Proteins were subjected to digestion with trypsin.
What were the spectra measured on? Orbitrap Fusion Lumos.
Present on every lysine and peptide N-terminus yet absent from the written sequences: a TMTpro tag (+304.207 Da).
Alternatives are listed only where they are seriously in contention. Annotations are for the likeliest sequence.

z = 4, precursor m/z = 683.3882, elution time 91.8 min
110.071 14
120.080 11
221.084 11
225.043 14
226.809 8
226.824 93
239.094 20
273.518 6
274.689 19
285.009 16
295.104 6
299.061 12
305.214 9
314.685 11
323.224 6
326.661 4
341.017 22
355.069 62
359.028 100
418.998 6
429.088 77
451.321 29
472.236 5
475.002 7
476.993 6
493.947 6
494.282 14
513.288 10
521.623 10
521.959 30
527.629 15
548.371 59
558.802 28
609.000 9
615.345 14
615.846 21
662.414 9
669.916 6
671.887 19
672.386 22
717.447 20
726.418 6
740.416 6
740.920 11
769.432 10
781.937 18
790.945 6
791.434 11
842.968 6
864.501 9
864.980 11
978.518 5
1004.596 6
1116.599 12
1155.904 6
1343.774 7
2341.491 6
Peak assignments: 451.321 (y1), 548.371 (y2), 274.689 (y2²⁺), 662.414 (y3), 717.447 (b4), 1116.599 (b7), 558.802 (b7²⁺), 615.345 (b8²⁺), 671.887 (b9²⁺), 740.416 (b10²⁺), 493.947 (b10³⁺), 790.945 (b11²⁺), 527.629 (b11³⁺), 609.000 (b13³⁺), 978.518 (b14²⁺), 781.937 (b11-H2O²⁺), 110.071 (immonium H), 120.080 (immonium F), 305.214 (intact tag), 615.846 (b8²⁺ iso1), 672.386 (b9²⁺ iso1)
Peptide matches:
#1 LVAEFHDLIHTFPMLNPK (99%)
Formula: C116[13C]14H202N26[15N]4O31S; Calculated monoisotopic mass: 2729.5224 Da; Precursor mass error: +0.5 ppm; Matched intensity: 35%; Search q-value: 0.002